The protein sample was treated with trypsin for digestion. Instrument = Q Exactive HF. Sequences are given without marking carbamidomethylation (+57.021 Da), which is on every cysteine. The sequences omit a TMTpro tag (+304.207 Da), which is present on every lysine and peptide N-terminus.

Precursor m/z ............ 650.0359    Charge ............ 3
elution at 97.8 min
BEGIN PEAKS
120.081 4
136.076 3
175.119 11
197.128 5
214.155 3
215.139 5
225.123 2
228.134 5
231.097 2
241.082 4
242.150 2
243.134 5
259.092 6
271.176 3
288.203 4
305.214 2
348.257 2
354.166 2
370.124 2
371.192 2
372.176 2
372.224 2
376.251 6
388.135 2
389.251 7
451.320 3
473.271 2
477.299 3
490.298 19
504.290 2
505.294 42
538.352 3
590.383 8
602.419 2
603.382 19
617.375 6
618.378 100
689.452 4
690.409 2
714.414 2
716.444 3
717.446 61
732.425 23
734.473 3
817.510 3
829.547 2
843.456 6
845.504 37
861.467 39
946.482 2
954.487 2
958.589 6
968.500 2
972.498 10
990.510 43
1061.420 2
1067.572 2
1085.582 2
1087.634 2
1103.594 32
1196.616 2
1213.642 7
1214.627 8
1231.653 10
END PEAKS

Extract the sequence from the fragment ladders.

The precursor at m/z 650.0359, charge 3+, has a neutral mass of 1947.086 Da.

y ions read from the C-terminal end; the starting point is water plus a proton (19.018):
y1 175.119: +156.101 = R
y2 288.203: +113.084 = L/I
y3 389.251: +101.048 = T
y4 490.298: +101.047 = T
y5 603.382: +113.084 = L/I
y6 732.425: +129.043 = E
y7 861.467: +129.042 = E
y8 990.510: +129.043 = E
y9 1103.594: +113.084 = L/I
y10 1231.653: +128.059 = Q
Last y ion to MH+: 716.44 = a gap of unknown composition

b-ion ladder, read starting at the N-terminus, from a single proton (1.007):
b1 376.251: +375.244 = A with the terminal +304.21
b2 505.294: +129.043 = E
b3 618.378: +113.084 = L/I
b4 717.446: +99.068 = V
b5 845.504: +128.058 = Q
b6 958.589: +113.085 = L/I
b7 1087.634: +129.045 = E

The peptide comes out as AELVQLEEEITTLR, calculated mass 1947.085 Da. Caveat: nothing in these steps tells L from I.

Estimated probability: 99%
Peaks accounted for: 175.119 [y1]; 288.203 [y2]; 389.251 [y3]; 490.298 [y4]; 603.382 [y5]; 732.425 [y6]; 861.467 [y7]; 990.510 [y8]; 1103.594 [y9]; 1231.653 [y10]; 376.251 [b1]; 505.294 [b2]; 618.378 [b3]; 717.446 [b4]; 845.504 [b5]; 958.589 [b6]; 1087.634 [b7]; 271.176 [y2-NH3]; 372.224 [y3-NH3]; 473.271 [y4-NH3]; 714.414 [y6-H2O]; 843.456 [y7-H2O]; 972.498 [y8-H2O]; 1085.582 [y9-H2O]; 1213.642 [y10-H2O]; 1214.627 [y10-NH3]; 348.257 [a1]; 477.299 [a2]; 590.383 [a3]; 689.452 [a4]; 817.510 [a5]; 197.128 [IT-H2O internal]; 214.155 [QL-CO internal]; 215.139 [IT internal]; 225.123 [EL-H2O internal]; 228.134 [VQ internal]; 231.097 [EE-CO internal]; 241.082 [EE-H2O internal]; 242.150 [QL internal]; 243.134 [EL internal]; 259.092 [EE internal]; 354.166 [LEE-H2O internal]; 370.124 [EEE-H2O internal]; 371.192 [QLE internal]; 372.176 [LEE internal]; 388.135 [EEE internal]; 305.214 [tag ion]